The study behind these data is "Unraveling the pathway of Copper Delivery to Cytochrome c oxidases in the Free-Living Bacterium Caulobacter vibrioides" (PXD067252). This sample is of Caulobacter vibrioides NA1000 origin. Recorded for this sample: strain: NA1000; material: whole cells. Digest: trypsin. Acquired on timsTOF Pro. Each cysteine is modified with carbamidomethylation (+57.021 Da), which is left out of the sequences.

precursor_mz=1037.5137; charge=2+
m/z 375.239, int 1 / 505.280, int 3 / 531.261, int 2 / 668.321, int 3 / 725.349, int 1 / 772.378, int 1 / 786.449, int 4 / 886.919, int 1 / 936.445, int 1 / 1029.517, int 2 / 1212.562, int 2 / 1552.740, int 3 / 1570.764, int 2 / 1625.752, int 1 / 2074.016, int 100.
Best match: GMTVAAHGSTFGGNPLAMAVGK
Estimated confidence: tentative, 60%
Next best: other (tentative, 40%)
Neutral mass: 2073.013 Da
Peak identities: 505.280 y(5) | 531.261 b(6) | 668.321 b(7) | 725.349 b(8) | 772.378 y(16)(2+) | 786.449 y(8) | 1552.740 b(17)-17 | 2074.016 precursor